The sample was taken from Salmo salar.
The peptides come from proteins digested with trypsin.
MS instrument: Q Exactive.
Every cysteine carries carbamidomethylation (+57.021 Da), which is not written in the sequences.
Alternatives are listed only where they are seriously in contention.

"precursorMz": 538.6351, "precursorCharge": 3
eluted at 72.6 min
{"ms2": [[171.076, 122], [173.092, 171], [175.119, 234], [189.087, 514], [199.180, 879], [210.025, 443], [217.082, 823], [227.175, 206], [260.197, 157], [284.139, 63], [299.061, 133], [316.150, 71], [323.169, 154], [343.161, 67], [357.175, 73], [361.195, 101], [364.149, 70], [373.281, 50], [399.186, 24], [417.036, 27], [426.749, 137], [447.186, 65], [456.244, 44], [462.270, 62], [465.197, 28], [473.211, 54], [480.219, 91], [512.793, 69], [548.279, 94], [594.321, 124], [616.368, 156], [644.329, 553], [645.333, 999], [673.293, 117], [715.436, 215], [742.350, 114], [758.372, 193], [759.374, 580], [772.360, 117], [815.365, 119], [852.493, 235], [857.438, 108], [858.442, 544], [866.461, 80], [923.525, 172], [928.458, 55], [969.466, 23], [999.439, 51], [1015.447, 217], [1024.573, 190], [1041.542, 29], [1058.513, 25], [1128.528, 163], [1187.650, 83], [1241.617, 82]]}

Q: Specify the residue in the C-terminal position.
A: It is lysine (K).

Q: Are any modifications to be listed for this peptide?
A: None.

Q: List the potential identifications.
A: IIAEYTAHVNELIK
Conf.: secure

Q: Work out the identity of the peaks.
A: 199.180 a2, 227.175 b2, 260.197 y2, 343.161 int. VNE, 357.175 int. NEL, 364.149 int. AEY, 373.281 y3, 426.749 y7(2+), 456.244 int. VNEL, 462.270 y8(2+), 465.197 int. AEYT, 473.211 int. YTAH, 480.219 int. HVNE, 512.793 y9(2+), 548.279 b10-17(2+), 594.321 y10(2+), 616.368 y5, 715.436 y6, 852.493 y7, 923.525 y8, 1024.573 y9, 1187.650 y10, 1241.617 b11
Probable second peptide in the scan: SEVNPWWR (2+, m/z 537.26): 175.119 y1, 217.082 b2, 316.150 b3, 361.195 y2, 644.329 y4, 758.372 y5, 857.438 y6